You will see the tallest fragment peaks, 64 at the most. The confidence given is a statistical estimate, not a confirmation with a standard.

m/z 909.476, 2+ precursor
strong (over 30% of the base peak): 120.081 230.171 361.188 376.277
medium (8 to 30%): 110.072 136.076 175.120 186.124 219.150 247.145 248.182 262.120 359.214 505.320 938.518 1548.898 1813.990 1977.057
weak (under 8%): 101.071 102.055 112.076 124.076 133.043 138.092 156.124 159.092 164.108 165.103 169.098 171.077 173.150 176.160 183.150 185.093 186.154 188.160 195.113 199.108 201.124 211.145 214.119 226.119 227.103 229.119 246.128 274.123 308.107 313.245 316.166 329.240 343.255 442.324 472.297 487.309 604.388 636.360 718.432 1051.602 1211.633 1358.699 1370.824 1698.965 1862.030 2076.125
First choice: VFNVFC[Carbamidomethyl]LYGNVEK[TMT6plex] - confident, 99%
Elemental formula: C82[13C]4H129N18[15N]O22S
Calculated mass: 1816.9385 Da
Explained intensity: 54%
Bonds covered: 10 of 12
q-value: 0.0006
Protein match: Heterogeneous nuclear ribonucleoprotein L (HNRNPL, P14866)
Residues whose order the peaks leave open: V1-F2, Y8-G9
Labelled peaks: tag ion (230.171) | y1 (376.277) | imm. F (120.081) | b3 (361.188) | imm. Y (136.076) | y2 (505.320) | b2 (247.145) | a2 (219.150) | y6 (938.518) | y3 (604.388) | y4 (718.432) | y8 (1211.633) | imm. E (102.055) | imm. C(cam) (133.043) | y9 (1358.699) | y7 (1051.602) | y2-H2O (487.309)

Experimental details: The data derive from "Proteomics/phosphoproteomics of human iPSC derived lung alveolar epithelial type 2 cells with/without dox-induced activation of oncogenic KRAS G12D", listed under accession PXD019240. Taxon: Homo sapiens. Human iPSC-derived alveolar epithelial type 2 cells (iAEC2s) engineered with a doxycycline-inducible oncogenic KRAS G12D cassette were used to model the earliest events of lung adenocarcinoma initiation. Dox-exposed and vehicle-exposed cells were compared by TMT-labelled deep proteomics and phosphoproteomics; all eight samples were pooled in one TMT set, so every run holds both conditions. Sample conditions: strain: iPSC line with NKX2-1 GFP and SFTPC tdTomato reporters; material: iPSC-derived alveolar epithelial type 2 cells; genotype: doxycycline-inducible KRAS G12D in AAVS1; extract: whole proteome; tmt mix: doxycycline vs vehicle. Digestion was done with trypsin. Mass spectrometer used: Q Exactive HF-X. These are deconvoluted peaks, so an ion of higher charge, the precursor included, can appear at its 1+ m/z.